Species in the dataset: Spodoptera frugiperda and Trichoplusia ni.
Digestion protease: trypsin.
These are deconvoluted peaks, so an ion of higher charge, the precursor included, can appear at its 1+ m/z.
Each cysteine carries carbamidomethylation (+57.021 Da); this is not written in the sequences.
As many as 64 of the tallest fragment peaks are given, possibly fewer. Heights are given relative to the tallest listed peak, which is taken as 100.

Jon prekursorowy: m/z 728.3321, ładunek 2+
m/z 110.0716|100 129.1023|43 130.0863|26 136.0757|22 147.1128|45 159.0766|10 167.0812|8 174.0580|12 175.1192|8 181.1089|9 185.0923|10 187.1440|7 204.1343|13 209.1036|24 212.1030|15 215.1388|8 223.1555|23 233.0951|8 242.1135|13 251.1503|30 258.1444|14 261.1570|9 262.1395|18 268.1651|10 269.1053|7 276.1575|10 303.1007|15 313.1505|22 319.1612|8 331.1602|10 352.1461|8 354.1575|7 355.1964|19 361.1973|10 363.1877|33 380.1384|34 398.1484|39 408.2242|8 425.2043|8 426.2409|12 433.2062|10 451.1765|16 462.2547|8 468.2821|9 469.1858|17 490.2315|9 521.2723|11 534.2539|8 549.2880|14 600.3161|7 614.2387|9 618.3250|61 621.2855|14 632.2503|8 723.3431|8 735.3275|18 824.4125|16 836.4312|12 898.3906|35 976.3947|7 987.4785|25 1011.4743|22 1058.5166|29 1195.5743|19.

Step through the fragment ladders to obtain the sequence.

The neutral mass calculated from the precursor m/z 728.3321 and charge 2+ is 1454.650 Da.

y-ion series, C-terminus onward, starting at 19.018 (water plus a proton):
y1 147.1128: +128.0950 = K
y2 276.1575: +129.0447 = E
y3 363.1877: +87.0302 = S
y4 462.2547: +99.0670 = V
y5 549.2880: +87.0333 = S
y7 824.4125: +275.1245 = a gap consistent with F + Q, or K + M(+15.99)
y8 987.4785: +163.0660 = Y
y9 1058.5166: +71.0381 = A
y10 1195.5743: +137.0577 = H
How far from the last y ion to MH+? 260.08 = a gap consistent with E + M

b ladder, read from the N-terminal end, beginning with a proton (1.007):
b? 398.1484: +397.1411 = a gap that this step does not resolve
b? 469.1858: +71.0374 = A
b? 632.2503: +163.0645 = Y

From these steps alone: [260.08]HAY[275.1245]SVSEK.

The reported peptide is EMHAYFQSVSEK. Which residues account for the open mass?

The gap of 260.08 is EM, calculated 260.083.
The gap of 275.1245 is FQ, calculated 275.127.
The whole peptide comes to 1454.650 Da, against 1454.650 measured.

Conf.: 99%
Marked peaks:
110.0716 → imm(H)
129.1023 → y1-H2O
130.0863 → y1-NH3
136.0757 → imm(Y)
147.1128 → y1
181.1089 → int HA-CO
209.1036 → int HA
233.0951 → a2
258.1444 → y2-H2O
269.1053 → int MH
276.1575 → y2
363.1877 → y3
380.1384 → b3-H2O
398.1484 → b3
451.1765 → b4-H2O
462.2547 → y4
469.1858 → b4
549.2880 → y5
614.2387 → b5-H2O
632.2503 → b5
824.4125 → y7
976.3947 → b8-H2O
987.4785 → y8
1058.5166 → y9
1195.5743 → y10